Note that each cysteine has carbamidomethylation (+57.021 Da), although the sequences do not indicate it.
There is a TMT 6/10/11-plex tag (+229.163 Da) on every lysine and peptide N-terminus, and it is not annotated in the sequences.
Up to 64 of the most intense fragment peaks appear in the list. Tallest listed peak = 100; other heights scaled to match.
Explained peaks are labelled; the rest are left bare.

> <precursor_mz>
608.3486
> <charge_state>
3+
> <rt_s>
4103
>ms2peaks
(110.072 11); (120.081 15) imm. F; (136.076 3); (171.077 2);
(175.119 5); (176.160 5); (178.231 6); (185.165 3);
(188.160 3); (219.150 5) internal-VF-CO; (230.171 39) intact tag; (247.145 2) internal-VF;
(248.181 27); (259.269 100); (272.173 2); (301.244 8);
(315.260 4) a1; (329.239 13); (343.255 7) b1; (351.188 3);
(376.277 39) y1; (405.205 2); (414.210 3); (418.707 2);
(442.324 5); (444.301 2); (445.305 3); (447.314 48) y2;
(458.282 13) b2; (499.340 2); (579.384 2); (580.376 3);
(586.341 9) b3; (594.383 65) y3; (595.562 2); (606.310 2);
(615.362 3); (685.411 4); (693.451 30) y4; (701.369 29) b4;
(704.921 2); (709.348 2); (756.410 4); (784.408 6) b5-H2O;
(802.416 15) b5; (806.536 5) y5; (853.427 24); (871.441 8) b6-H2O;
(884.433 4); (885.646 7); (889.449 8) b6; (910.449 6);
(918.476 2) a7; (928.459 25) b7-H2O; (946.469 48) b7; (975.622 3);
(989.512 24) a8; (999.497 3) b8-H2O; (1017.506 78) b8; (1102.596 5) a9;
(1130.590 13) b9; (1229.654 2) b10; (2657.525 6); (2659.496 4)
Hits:
1. LDQDTSGAIVFAK - secure
Mods: only the fixed ones
Calculated monoisotopic mass: 1822.0242 Da
Error: -0.1 ppm
Bond coverage: 12 of 12
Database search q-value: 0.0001
Protein: Uncharacterized RNA pseudouridine synthase YhcT (yhcT, P54604)
Location: 137-149
Organism: Bacillus subtilis
Measured neutral mass: 1822.024 Da

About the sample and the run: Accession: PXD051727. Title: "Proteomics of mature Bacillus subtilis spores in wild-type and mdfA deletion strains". This one is from Bacillus subtilis PY79. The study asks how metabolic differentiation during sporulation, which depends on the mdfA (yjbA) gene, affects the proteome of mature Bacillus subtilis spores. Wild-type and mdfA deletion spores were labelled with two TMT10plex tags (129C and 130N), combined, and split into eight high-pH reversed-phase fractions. Sample details: strain: PY79; material: mature spores; extract: high pH reversed-phase peptide fraction; fraction: 5. Proteins were digested with trypsin. Instrument: Orbitrap Fusion.